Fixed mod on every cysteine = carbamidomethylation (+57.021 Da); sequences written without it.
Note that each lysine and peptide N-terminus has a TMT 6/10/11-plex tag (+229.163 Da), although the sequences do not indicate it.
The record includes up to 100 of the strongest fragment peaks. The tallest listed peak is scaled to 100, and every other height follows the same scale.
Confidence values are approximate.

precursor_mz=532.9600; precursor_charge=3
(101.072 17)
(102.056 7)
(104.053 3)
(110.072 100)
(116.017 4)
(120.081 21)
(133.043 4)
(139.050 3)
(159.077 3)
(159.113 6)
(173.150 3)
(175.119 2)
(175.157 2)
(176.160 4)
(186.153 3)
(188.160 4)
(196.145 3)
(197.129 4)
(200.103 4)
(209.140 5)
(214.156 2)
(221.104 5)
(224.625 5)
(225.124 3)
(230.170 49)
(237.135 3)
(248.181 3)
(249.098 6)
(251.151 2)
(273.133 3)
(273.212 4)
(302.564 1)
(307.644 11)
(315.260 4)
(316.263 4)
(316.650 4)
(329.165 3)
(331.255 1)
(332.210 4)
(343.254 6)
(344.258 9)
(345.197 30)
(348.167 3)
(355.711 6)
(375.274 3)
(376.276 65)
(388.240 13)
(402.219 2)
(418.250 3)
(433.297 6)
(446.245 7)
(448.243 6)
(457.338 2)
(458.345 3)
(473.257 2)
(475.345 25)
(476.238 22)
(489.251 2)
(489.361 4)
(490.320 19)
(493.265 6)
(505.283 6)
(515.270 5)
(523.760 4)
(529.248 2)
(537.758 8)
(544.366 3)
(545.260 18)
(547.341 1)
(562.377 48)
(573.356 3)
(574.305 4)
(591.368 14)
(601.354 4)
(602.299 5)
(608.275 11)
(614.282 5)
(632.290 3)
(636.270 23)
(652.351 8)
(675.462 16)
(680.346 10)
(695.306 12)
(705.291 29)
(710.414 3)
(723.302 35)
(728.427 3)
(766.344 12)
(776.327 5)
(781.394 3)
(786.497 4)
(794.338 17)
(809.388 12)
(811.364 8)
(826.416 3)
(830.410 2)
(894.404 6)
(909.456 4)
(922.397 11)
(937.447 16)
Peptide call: DMCSAQLSVK (probable)
Molecular formula: C61[13C]8H119N15[15N]2O21S2
Calculated monoisotopic mass: 1595.8417 Da
Precursor error: +10.3 ppm
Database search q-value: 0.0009
Protein: Titin (Ttn, A2ASS6)
Residues: 7240-7249
Taxon: Mus musculus
Observed mass: 1595.858 Da
Order not shown by the fragments: none
What each peak is: 101.072 [imm. Q], 104.053 [imm. M], 133.043 [imm. C(cam)], 230.170 [cleaved tag], 345.197 [b1], 376.276 [y1], 448.243 [a2], 457.338 [y2-18], 475.345 [y2], 476.238 [b2], 544.366 [y3-18], 562.377 [y3], 608.275 [a3], 636.270 [b3], 675.462 [y4], 695.306 [a4], 705.291 [b4-18], 723.302 [b4], 766.344 [a5], 776.327 [b5-18], 786.497 [y5-17], 794.338 [b5], 894.404 [a6], 922.397 [b6]

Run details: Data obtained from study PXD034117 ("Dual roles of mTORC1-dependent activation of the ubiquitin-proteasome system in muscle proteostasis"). Species: Mus musculus. Sample conditions: material: skeletal muscle. The protease here was trypsin. The measurements were made on Q Exactive HF.